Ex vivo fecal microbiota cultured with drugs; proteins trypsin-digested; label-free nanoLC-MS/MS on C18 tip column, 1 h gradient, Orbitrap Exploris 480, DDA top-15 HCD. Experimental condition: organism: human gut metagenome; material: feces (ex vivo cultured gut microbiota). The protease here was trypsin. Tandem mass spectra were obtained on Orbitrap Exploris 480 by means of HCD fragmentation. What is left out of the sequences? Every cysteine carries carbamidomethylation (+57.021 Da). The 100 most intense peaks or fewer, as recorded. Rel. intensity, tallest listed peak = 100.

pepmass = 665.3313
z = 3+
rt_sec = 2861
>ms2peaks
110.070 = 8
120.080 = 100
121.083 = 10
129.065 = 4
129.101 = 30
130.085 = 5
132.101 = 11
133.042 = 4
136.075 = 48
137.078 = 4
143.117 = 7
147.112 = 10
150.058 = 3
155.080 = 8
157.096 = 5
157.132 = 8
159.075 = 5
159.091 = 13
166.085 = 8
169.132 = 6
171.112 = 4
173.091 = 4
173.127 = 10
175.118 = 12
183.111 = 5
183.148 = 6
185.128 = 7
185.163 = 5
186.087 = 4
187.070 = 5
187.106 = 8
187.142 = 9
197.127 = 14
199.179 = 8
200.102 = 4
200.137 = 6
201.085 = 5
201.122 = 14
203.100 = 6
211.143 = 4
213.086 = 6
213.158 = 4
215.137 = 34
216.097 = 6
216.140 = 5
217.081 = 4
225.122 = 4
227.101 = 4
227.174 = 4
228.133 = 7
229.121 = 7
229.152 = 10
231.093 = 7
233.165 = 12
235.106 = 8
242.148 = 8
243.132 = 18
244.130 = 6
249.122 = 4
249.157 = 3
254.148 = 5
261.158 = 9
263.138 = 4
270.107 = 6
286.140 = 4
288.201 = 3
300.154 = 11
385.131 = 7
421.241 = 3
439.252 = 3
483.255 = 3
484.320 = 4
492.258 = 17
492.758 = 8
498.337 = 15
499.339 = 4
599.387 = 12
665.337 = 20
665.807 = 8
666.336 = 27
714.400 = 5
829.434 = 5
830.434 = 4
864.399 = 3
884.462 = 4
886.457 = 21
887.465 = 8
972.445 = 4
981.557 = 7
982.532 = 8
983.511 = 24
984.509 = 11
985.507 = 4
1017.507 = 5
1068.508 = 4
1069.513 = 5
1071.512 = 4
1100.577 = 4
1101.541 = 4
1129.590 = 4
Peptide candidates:
#1 ELLTEYDFPGDDTPIIR 0.99
Modifications: none
Cleavages seen: 9 of 16
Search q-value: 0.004
Neutral mass: 1992.972 Da
Residues whose order the peaks leave open: E1-L2, L3-D7, P14-I15
Labelled peaks:
175.118  y1
288.201  y2
498.337  y4
599.387  y5
829.434  y7
886.457  y8
983.511  y9
492.258  y9 2+
243.132  b2
864.399  b7
483.255  y9-H2O 2+
225.122  b2-H2O
439.252  b4-H2O
215.137  a2
270.107  int PGD
385.131  int PGDD
120.080  immonium F
136.075  immonium Y
121.083  immonium F 13C
137.078  immonium Y 13C
216.140  a2 13C
492.758  y9 2+ 13C
499.339  y4 13C
830.434  y7 13C
887.465  y8 13C
984.509  y9 13C
985.507  y9 13C2